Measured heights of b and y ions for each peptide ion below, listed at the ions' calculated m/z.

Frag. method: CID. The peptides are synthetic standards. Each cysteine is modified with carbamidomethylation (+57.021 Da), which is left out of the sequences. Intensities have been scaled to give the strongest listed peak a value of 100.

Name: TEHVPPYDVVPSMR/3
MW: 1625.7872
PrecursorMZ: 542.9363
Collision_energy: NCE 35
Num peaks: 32
175.12 2 y1
197.10 1 y3²⁺
231.10 1 b2
234.12 1 b4²⁺
245.63 9 y4²⁺
282.64 1 b5²⁺
295.16 5 y5²⁺
306.16 1 y2
331.17 3 b6²⁺
344.69 1 y6²⁺
393.19 3 y3
402.21 2 y7²⁺
467.22 5 b4
470.21 9 b8²⁺
490.24 81 y4
519.75 47 b9²⁺
564.28 2 b5
569.28 100 b10²⁺
580.79 2 y10²⁺
589.31 12 y5
630.33 3 y11²⁺
661.32 1 b12²⁺
661.33 1 b6
688.38 5 y6
698.86 1 y12²⁺
726.85 3 b13²⁺
803.41 2 y7
824.39 2 b7
939.42 6 b8
966.47 1 y8
1038.49 6 b9
1137.56 4 b10

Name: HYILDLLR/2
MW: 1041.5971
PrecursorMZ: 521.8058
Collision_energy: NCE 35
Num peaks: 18
175.12 2 y1
258.66 1 y4²⁺
288.20 1 y2
301.13 54 b2
371.74 1 y6²⁺
378.21 1 b6²⁺
401.29 27 y3
414.21 10 b3
434.75 1 b7²⁺
453.28 1 y7²⁺
516.31 6 y4
527.30 1 b4
629.40 28 y5
642.32 19 b5
742.48 100 y6
755.41 3 b6
868.49 4 b7
905.55 46 y7

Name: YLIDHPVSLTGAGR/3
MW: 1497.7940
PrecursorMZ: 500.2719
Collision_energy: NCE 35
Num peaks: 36
152.09 1 y3²⁺
175.12 3 y1
180.60 1 y4²⁺
231.13 1 y5²⁺
232.14 1 y2
277.15 12 b2
287.67 1 y6²⁺
303.18 1 y3
321.67 1 b5²⁺
331.19 1 y7²⁺
360.20 9 y4
370.19 1 b6²⁺
390.24 1 b3
419.73 2 b7²⁺
429.25 3 y9²⁺
461.25 8 y5
463.24 3 b8²⁺
505.27 1 b4
519.78 2 b9²⁺
555.29 6 y11²⁺
570.31 5 b10²⁺
574.33 1 y6
598.82 1 b11²⁺
611.83 100 y12²⁺
634.34 1 b12²⁺
642.32 2 b5
661.36 3 y7
668.37 9 y13²⁺
739.38 1 b6
760.43 1 y8
838.45 1 b7
857.48 3 y9
925.48 1 b8
1038.56 1 b9
1109.57 1 y11
1139.61 1 b10

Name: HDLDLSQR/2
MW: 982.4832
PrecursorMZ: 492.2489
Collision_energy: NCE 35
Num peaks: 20
175.12 4 y1
241.11 1 b4²⁺
253.09 59 b2
297.65 1 b5²⁺
303.18 2 y2
309.66 1 y5²⁺
341.16 1 b6²⁺
366.18 8 b3
366.21 8 y6²⁺
390.21 12 y3
405.19 2 b7²⁺
423.72 1 y7²⁺
481.20 34 b4
503.29 61 y4
594.29 13 b5
618.32 38 y5
681.32 3 b6
731.40 100 y6
809.38 4 b7
846.43 82 y7